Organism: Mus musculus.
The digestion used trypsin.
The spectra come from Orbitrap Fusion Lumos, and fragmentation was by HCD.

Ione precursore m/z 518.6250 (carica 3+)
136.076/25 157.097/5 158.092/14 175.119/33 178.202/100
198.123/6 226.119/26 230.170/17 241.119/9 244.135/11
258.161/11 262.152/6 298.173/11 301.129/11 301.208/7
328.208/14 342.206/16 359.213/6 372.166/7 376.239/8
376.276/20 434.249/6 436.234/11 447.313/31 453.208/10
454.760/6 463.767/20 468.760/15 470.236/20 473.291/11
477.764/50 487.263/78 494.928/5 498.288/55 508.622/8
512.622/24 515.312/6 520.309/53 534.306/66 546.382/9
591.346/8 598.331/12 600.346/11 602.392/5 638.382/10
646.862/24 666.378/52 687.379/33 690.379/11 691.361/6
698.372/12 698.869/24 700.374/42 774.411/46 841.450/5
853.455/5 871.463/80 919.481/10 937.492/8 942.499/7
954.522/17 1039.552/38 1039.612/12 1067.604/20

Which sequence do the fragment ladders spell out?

Neutral mass 1552.853 Da (precursor m/z 518.6250, 3+).

With water plus a proton (19.018) as the starting point, the y ladder from the C-terminus reads:
y1 175.119: +156.101 = R
y2 262.152: +87.033 = S
y4 487.263: +225.111 = a gap (could be P + Q, in either order)
y5 600.346: +113.083 = L/I
y6 687.379: +87.033 = S
y7 774.411: +87.032 = S
y8 871.463: +97.052 = P
y9 942.499: +71.036 = A
y10 1039.552: +97.053 = P
Last y ion to whole peptide (MH+): 514.31 = a gap (could be E + R, or V + W, after taking off the terminal +229.16, in either order)

b ladder as read from the N-terminus, with a proton (1.007) as the base:
b1 359.213: +358.206 = E with the terminal +229.16
b2 515.312: +156.099 = R
b? 954.522: +439.210 = residues left unassigned
b? 1067.604: +113.082 = L/I

The steps fix [+229.1629]-ERPAPSSL{225.111}SR, where a mass stands for residues that they leave open. Each L may be isoleucine.

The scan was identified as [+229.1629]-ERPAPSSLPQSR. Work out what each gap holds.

225.111 Da is PQ, whose residues add up to 225.111.
Calculated mass 1552.852 Da; observed 1552.853 Da.

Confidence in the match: very high
What each peak is: 175.119 y(1) | 262.152 y(2) | 487.263 y(4) | 244.135 y(4)^2 | 600.346 y(5) | 687.379 y(6) | 774.411 y(7) | 871.463 y(8) | 436.234 y(8)^2 | 942.499 y(9) | 1039.552 y(10) | 598.331 y(11)^2 | 359.213 b(1) | 515.312 b(2) | 258.161 b(2)^2 | 342.206 b(4)^2 | 434.249 b(6)^2 | 954.522 b(7) | 477.764 b(7)^2 | 1067.604 b(8) | 534.306 b(8)^2 | 646.862 b(10)^2 | 690.379 b(11)^2 | 158.092 y(1)-17 | 470.236 y(4)-17 | 853.455 y(8)-18 | 498.288 b(2)-17 | 298.173 b(3)-17^2 | 666.378 b(4)-17 | 937.492 b(7)-17 | 468.760 b(7)-18^2 | 1039.612 a(8) | 512.622 precursor-18^3 | 198.123 PQ-28 internal | 226.119 PQ internal | 230.170 cleaved tag